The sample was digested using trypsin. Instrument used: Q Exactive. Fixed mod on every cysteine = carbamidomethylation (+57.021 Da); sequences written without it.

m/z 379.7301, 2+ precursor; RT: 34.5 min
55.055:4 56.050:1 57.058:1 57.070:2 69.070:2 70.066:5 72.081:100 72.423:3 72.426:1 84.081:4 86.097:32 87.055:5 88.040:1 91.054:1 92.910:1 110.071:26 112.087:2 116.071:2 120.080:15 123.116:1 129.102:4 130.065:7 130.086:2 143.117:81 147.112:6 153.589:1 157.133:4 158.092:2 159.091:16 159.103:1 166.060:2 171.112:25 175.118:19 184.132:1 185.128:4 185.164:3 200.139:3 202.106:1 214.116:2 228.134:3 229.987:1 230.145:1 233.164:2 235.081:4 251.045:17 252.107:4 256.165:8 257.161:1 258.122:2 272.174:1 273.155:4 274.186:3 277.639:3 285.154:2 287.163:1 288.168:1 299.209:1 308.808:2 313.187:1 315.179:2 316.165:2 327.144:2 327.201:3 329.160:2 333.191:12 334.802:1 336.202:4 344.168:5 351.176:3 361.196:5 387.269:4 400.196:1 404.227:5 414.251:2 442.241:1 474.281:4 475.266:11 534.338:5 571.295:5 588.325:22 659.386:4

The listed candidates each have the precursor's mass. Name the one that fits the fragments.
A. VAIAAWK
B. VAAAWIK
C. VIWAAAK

Option A. Matched ions (b and y): 6 for A, 4 for B and 2 for C.

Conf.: very strong
Peaks accounted for: {"immonium V": 72.081, "immonium K-NH3": 84.081, "immonium L/I": 86.097, "y1-H2O+": 129.102, "y1-NH3+": 130.086, "a2+": 143.117, "y1+": 147.112, "AI-CO internal": 157.133, "immonium W": 159.091, "b2+": 171.112, "AI internal": 185.128, "AIA internal": 256.165, "AW internal": 258.122, "y2-H2O+": 315.179, "y2-NH3+": 316.165, "AIAA internal": 327.201, "AAW internal": 329.160, "y2+": 333.191, "y3+": 404.227, "IAAW internal": 442.241, "y4+": 475.266, "y6+": 659.386}